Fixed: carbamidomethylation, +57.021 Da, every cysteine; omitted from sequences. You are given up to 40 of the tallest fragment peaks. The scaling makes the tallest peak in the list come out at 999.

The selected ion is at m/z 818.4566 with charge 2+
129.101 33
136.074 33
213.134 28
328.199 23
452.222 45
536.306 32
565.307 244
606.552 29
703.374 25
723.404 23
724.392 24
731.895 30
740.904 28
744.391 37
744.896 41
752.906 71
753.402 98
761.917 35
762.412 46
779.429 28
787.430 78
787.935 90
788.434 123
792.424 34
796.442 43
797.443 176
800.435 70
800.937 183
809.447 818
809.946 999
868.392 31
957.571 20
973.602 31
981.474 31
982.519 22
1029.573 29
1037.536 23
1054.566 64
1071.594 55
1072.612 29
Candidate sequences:
- RTLKRLGMDGYRGI: fairly high, 90%
PTMs: none
Chemical formula: C70H122N24O19S
Precursor mass error: -3.2 ppm
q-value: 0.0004
Protein match: Lysozyme C (LYZ, P61626)
Residues: 28-41
Protein's organism: Homo sapiens
Neutral mass: 1634.899 Da
Residues whose order the peaks leave open: R1-R5, G7-D9, G10-R12
Labelled peaks: 136.074 Y immonium, 328.199 y3-NH3, 536.306 b9++, 565.307 y5, 724.392 b12++, 731.895 y13-NH3++, 744.391 b13-NH3++, 744.896 b13-NH3++ M+1, 752.906 b13++, 753.402 b13++ M+1, 809.447 precursor-H2O++, 809.946 precursor-NH3++, 868.392 y8, 981.474 y9, 1054.566 b9-NH3, 1071.594 b9

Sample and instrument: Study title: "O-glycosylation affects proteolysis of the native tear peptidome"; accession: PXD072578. Organism(s): Homo sapiens. Endogenous (native) tear fluid peptides were profiled to characterise circulating O-glycopeptides and how O-glycan proximity affects proteolytic cleavage. Tear fluid from two individual donors and one pooled sample was analysed label-free without enzymatic digestion. Sample conditions: material: tear fluid; extract: endogenous peptides (10 kDa filtrate). Was there a digestion step? No, the peptides were measured without protease treatment. Peptides were fragmented with HCD and the spectra were recorded on Orbitrap Eclipse.